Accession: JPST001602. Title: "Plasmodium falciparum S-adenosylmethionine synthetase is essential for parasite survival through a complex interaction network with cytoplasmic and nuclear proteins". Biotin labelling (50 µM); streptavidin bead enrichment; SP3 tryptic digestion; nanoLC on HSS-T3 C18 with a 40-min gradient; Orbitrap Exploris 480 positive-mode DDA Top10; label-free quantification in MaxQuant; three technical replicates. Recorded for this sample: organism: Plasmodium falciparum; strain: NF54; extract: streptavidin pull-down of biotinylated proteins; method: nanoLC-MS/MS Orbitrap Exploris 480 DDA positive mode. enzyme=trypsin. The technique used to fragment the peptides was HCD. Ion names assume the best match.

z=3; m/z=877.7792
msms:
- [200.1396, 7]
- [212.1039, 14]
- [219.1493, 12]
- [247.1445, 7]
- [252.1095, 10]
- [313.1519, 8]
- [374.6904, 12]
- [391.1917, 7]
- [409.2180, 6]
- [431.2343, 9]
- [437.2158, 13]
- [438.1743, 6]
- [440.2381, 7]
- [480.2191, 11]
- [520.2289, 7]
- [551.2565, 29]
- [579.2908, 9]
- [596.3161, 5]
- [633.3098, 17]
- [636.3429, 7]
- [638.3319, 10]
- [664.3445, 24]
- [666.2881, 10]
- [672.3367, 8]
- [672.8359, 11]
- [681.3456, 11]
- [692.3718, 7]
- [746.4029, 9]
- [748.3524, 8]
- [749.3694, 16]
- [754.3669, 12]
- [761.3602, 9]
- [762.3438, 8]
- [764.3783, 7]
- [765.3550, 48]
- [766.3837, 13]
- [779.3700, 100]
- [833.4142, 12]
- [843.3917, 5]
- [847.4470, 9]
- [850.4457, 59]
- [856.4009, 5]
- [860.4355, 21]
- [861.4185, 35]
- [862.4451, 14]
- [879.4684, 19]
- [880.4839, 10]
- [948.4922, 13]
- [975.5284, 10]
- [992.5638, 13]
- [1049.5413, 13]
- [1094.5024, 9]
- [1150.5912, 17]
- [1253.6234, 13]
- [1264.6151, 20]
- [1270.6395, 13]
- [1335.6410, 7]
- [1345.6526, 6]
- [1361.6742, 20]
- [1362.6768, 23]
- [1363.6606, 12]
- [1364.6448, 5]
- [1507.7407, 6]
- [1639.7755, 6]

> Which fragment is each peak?
313.1519 is internal-PNT | 374.6904 is b7-H2O 2+ | 431.2343 is b8-H2O 2+ | 440.2381 is b8 2+ | 520.2289 is y4 | 633.3098 is y5 | 638.3319 is b6 | 672.3367 is y12-H2O 2+ | 672.8359 is y12-NH3 2+ | 681.3456 is y12 2+ | 746.4029 is y6 | 749.3694 is b7-NH3 | 766.3837 is b7 | 833.4142 is b15-H2O 2+ | 847.4470 is y7 | 862.4451 is b8-NH3 | 879.4684 is b8 | 948.4922 is y8 | 975.5284 is b9-NH3 | 992.5638 is b9 | 1049.5413 is y9 | 1150.5912 is y10 | 1253.6234 is b11-NH3 | 1264.6151 is y11 | 1270.6395 is b11 | 1361.6742 is y12 | 1362.6768 is y12 iso1 | 1639.7755 is y14

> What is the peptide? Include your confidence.
QLTSHAQIIYDPNTTTTILEEDK
Certainty: near certain, 99%
Runners-up: none close

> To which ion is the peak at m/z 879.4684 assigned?
The signal at m/z 879.4684 is annotated b8: the first 8 residues (QLTSHAQI), charge 1+.

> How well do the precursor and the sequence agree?
The error is +3.1 ppm, given a calculated m/z of 877.7765.